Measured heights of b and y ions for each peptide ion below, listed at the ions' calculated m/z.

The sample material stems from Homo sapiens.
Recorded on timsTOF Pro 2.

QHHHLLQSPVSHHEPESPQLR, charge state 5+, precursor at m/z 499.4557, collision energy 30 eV
288.20;41 y2
300.68;5 y5^2
403.18;27 b3
416.26;38 y3
447.74;69 b7^2
478.25;58 y8^2
491.25;58 b8^2
513.31;100 y4
540.24;20 b4
546.78;66 y9^2
589.31;50 b10^2
600.35;33 y5
653.33;38 b5
729.39;60 y6
756.88;28 y13^2
766.41;23 b6
826.44;19 y7
864.43;44 y15^2
894.47;30 b7
947.46;26 b16^2
955.48;37 y8
981.50;24 b8
1092.54;20 y9
1103.53;10 b19^2

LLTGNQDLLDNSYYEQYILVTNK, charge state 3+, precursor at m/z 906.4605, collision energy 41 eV
362.20;55 y3
461.27;8 y4
574.36;42 y5
687.44;78 y6
742.37;92 b7
850.50;100 y7
855.46;55 b8
968.54;46 b9
978.56;75 y8
988.50;68 y16^2
1083.57;82 b10
1107.60;70 y9
1110.05;73 y18^2
1167.07;70 y19^2
1270.67;40 y10
1447.71;60 b13

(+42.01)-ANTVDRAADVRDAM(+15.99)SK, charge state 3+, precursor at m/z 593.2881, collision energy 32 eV
421.21;20 b8^2
675.83;100 y12^2
699.34;40 b6
725.36;43 y13^2
775.88;43 y14^2
832.90;40 y15^2
1350.64;14 y12

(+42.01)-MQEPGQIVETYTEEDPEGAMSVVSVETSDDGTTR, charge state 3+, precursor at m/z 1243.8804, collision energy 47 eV
302.12;47 b2
377.21;49 y3
431.16;67 b3
528.21;41 b4
549.26;14 y5
585.23;46 b5
664.29;35 y6
713.29;33 b6
751.32;40 y7
826.38;59 b7
852.37;27 y8
856.39;32 y17^2
925.44;35 b8
969.44;42 y19^2
981.41;100 y9
1026.95;32 y20^2
1054.49;32 b9
1080.48;38 y10
1155.54;34 b10
1167.51;52 y11
1206.52;49 y23^2
1266.58;28 y12
1338.58;30 y25^2
1365.65;18 y13
1403.10;60 y26^2
1419.65;18 b12
1452.63;36 y27^2
1452.68;26 y14
1583.72;31 y15
1650.24;29 y31^2

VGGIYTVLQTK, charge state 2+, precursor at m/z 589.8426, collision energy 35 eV
248.16;17 y2
327.20;21 b4
376.22;18 y3
489.30;13 y4
490.27;12 b5
588.37;46 y5
591.31;16 b6
689.42;77 y6
690.38;2 b7
803.47;12 b8
852.48;100 y7
965.57;10 y8
1022.59;14 y9
1079.61;38 y10

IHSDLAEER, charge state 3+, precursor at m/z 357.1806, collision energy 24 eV
251.15;41 b2
433.20;100 y3
453.21;86 b4
504.24;44 y4
566.29;69 b5
732.35;62 y6

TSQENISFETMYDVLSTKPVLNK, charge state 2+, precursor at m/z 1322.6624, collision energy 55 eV
560.23;49 b5
570.36;33 y5
673.32;49 b6
698.46;77 y6
760.35;62 b7
799.50;100 y7
886.54;48 y8
1036.46;36 b9
1098.69;21 y10
1137.51;70 b10
1213.72;55 y11
1645.71;9 b14

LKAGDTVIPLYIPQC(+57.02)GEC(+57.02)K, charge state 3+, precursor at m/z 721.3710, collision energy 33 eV
307.14;34 y2
391.15;57 y6^2
399.74;91 b8^2
439.68;52 y7^2
448.27;50 b9^2
485.27;40 b5
493.21;41 y4
496.22;76 y8^2
577.75;57 y9^2
586.32;29 b6
586.34;57 b11^2
642.88;55 b12^2
653.24;45 y5
682.82;60 y11^2
685.39;38 b7
781.30;38 y6
798.47;78 b8
878.35;100 y7
895.52;17 b9
991.43;64 y8
1008.61;31 b10
1154.50;31 y9
1171.67;28 b11
1267.58;33 y10
1284.76;14 b12
1364.63;38 y11

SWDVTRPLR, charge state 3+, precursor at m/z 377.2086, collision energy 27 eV
371.24;80 y6^2
385.26;61 y3
428.75;69 y7^2
521.79;100 y8^2
642.40;31 y5
856.50;33 y7

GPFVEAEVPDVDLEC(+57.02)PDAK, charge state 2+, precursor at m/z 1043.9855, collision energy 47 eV
218.15;5 y2
302.15;7 b3
333.18;6 y3
401.22;8 b4
430.23;25 y4
530.26;17 b5
590.26;21 y5
601.30;20 b6
719.30;6 y6
730.34;61 b7
829.41;100 b8
832.39;18 y7
926.46;9 b9
947.41;16 y8
1041.49;8 b10
1046.48;6 y9
1140.56;7 b11
1161.51;7 y10
1255.58;3 b12
1258.56;67 y11
1357.63;12 y12
1368.67;3 b13
1486.67;5 y13
1497.71;5 b14
1557.71;10 y14
1657.74;5 b15
1686.75;3 y15

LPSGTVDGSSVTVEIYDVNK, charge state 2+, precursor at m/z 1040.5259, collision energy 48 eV
360.22;89 y3
475.25;72 y4
638.31;100 y5
670.34;22 b7
751.40;47 y6
880.44;78 y7
1000.49;77 b11

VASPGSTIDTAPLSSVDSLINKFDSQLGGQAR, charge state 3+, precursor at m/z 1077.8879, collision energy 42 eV
258.14;57 b3
412.22;25 b5
600.30;58 b7
713.38;53 b8
773.92;100 y14^2
816.43;64 y8
817.44;59 y15^2
828.41;79 b9
924.48;86 y17^2
929.46;51 b10
931.46;47 y9
1000.49;73 b11
1011.52;60 y19^2
1078.53;35 y10
1116.58;53 y21^2
1152.10;61 y22^2
1202.63;60 y23^2
1208.62;54 b24^2
1260.14;80 y24^2
1316.68;98 y25^2
1320.67;44 y12
1367.21;35 y26^2
1410.72;70 y27^2
1487.76;22 y29^2
1546.83;37 y14

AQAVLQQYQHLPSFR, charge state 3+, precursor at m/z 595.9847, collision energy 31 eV
271.14;51 b3
370.21;34 b4
409.22;16 y3
442.74;42 y7^2
506.27;100 y4
524.27;45 y8^2
584.30;31 b10^2
588.30;50 y9^2
619.36;22 y5
652.33;23 y10^2
708.87;78 y11^2
756.42;67 y6
758.41;68 y12^2
793.93;87 y13^2
884.47;28 y7
902.47;11 b8
1047.54;27 y8
1175.60;17 y9
1280.67;19 b11
1303.65;3 y10

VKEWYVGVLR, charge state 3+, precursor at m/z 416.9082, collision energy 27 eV
288.20;68 y2
353.68;6 b5^2
357.21;39 b3
387.27;48 y3
444.29;67 y4
543.29;57 b4
543.36;57 y5
575.32;100 y9^2
706.36;60 b5
706.42;14 y6
892.50;31 y7